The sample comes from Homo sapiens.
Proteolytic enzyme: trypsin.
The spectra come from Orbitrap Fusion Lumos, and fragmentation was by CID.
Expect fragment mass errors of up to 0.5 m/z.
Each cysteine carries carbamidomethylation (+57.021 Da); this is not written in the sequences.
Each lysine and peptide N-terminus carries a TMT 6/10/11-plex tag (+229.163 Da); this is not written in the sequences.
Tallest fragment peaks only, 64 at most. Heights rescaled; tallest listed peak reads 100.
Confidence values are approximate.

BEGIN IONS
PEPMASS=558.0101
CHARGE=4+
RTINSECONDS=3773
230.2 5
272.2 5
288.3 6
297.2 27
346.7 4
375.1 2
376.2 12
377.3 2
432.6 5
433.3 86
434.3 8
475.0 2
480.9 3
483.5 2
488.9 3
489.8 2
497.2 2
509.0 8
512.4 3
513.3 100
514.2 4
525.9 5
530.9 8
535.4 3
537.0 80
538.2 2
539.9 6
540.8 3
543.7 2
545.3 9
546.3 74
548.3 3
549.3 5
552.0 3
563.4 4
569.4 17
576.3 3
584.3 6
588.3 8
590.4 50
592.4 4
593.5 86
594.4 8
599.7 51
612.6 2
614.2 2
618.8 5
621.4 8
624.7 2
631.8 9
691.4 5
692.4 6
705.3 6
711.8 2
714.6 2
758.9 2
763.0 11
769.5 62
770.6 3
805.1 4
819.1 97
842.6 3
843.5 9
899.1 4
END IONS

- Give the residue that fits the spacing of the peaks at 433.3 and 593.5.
  The step is 160.2; cysteine (C) with carbamidomethylation has residue mass 160.0 and matches it.

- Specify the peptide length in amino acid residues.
  13 residues.

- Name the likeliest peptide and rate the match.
  WECPWHHCDVCGK
Estimated confidence: 99%

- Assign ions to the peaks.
  297.2 is y(3)++, 376.2 is y(1), 377.3 is y(1) 13C, 433.3 is y(2), 434.3 is y(2) 13C, 513.3 is b(9)+++, 545.3 is b(2), 546.3 is b(10)+++, 563.4 is b(6)++, 576.3 is y(3)-NH3, 593.5 is y(3), 594.4 is y(3) 13C, 599.7 is b(11)+++, 621.4 is y(8)++, 631.8 is b(7)++, 692.4 is y(4), 705.3 is b(3), 711.8 is b(8)++, 763.0 is y(10)++, 769.5 is b(9)++, 819.1 is b(10)++

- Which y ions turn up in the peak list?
  y1, y2, y3, y4, y8 and y10.

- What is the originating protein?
  Histone-lysine N-methyltransferase NSD2 (NSD2, O96028), residues 1278 to 1290.

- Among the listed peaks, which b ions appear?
  b2, b3, b6, b7, b8, b9, b10 and b11.

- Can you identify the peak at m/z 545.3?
  The peak at m/z 545.3 comes from b(2), that is, the first 2 residues (WE), charge 1+.